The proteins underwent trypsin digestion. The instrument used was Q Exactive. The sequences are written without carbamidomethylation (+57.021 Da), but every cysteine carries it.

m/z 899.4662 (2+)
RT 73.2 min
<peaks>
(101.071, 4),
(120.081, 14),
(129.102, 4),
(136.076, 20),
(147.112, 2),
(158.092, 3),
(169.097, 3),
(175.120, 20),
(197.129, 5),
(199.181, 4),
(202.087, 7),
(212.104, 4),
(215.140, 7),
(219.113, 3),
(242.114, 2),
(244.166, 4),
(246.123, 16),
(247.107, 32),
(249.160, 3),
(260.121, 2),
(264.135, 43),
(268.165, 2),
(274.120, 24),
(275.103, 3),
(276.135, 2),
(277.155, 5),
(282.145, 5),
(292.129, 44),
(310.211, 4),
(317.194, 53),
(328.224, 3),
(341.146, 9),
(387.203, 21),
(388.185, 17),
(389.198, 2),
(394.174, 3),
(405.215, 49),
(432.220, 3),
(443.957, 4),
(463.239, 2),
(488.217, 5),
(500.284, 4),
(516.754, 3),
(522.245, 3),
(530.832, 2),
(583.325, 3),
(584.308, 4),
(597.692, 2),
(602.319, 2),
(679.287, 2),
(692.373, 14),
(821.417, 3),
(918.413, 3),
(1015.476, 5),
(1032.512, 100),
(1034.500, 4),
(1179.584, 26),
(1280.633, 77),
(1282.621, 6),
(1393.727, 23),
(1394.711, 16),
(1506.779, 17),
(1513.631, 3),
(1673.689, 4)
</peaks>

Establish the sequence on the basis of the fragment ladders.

The neutral mass is 1796.918 Da for the 2+ precursor at m/z 899.4662.

Reading the y ions from the C-terminus, with water plus a proton (19.018) as the start:
y1 175.120: +156.102 = R
y3 317.194: +142.074 = tentatively A + A
y4 432.220: +115.026 = D
y6 692.373: +260.153 = a gap that could be F + L/I
y7 821.417: +129.044 = E
y9 1032.512: +211.095 = a gap that could be N + P
y10 1179.584: +147.072 = F
y11 1280.633: +101.049 = T
y12 1393.727: +113.094 = L/I
From the final y ion to the whole peptide (MH+): 404.20 = unidentified residues

Take a proton (1.007) as the start and read the b series from the N-terminus:
b2 292.129: +291.122 = a gap that could be Q + Y
b3 405.215: +113.086 = L/I

Result: {291.122}LLTF{211.095}E{260.153}D{142.074}R, incomplete where a mass is shown. I and L are not distinguished.

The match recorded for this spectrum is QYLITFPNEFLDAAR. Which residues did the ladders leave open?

291.122: QY, 291.122 by calculation
211.095: PN, 211.096 by calculation
260.153: FL, 260.152 by calculation
142.074: AA, 142.074 by calculation
Total: 1796.910 Da calculated, 1796.918 Da from the precursor.

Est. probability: 99%
Annotation:
mz,ion
175.120,y1
317.194,y3
432.220,y4
692.373,y6
821.417,y7
1032.512,y9
516.754,y9(2+)
1179.584,y10
1280.633,y11
1393.727,y12
1506.779,y13
292.129,b2
405.215,b3
158.092,y1-NH3
1015.476,y9-NH3
274.120,b2-H2O
275.103,b2-NH3
387.203,b3-H2O
388.185,b3-NH3
500.284,b4-H2O
602.319,b5-NH3
101.071,a1
264.135,a2
197.129,internal IT-H2O
212.104,internal PN
215.140,internal IT
249.160,internal YL-CO
277.155,internal YL
310.211,internal LIT-H2O
328.224,internal LIT
341.146,internal PNE
488.217,internal FPNE
120.081,F immonium
136.076,Y immonium